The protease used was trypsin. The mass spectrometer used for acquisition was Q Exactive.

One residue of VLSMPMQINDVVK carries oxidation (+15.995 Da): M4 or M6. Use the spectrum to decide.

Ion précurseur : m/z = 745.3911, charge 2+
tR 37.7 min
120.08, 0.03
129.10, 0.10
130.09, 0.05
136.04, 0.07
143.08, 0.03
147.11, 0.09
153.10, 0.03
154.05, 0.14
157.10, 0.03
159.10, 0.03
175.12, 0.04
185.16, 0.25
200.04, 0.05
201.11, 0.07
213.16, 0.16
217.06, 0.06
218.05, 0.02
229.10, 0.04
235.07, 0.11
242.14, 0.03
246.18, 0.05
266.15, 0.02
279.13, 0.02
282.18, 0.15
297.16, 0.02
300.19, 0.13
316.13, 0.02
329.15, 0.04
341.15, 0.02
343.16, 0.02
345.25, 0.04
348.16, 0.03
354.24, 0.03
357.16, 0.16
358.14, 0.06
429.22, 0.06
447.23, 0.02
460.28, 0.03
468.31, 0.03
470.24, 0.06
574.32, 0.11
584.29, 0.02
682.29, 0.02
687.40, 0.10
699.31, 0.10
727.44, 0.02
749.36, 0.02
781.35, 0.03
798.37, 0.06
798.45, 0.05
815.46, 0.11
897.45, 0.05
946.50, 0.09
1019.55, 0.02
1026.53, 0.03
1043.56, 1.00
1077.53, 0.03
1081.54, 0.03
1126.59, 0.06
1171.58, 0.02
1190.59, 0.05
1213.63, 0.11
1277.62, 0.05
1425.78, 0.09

The modified site is M4, giving VLSM(ox)PMQINDVVK. There is a fit between b4 at 447.23, y8 at 946.50 and y9 at 1043.56 and M4, and none between b4 at 447.23, y8 at 946.50 and y9 at 1043.56 and M6.

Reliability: very high, 99%
Assigned peaks: {"y1 +K": 147.11, "y2 +V": 246.18, "y3 +V": 345.25, "y4 +D": 460.28, "y5 +N": 574.32, "y6 +I": 687.40, "y7 +Q": 815.46, "y8 +M": 946.50, "y9 +P": 1043.56, "y10 +M(ox)": 1190.59, "y11 +S": 1277.62, "b2 +VL": 213.16, "b3 +S": 300.19, "b4 +M(ox)": 447.23, "y1-H2O": 129.10, "y1-NH3": 130.09, "y9-NH3": 1026.53, "y10-CH4SO": 1126.59, "y11-CH4SO": 1213.63, "b3-H2O": 282.18, "b4-H2O": 429.22, "b10-CH4SO": 1081.54, "a2": 185.16, "int SM(ox)-H2O": 217.06, "int SM(ox)": 235.07, "int NDV": 329.15, "int IND": 343.16, "int PMQ": 357.16, "int PMQI": 470.24, "int PMQIN": 584.29, "int PMQIND": 699.31}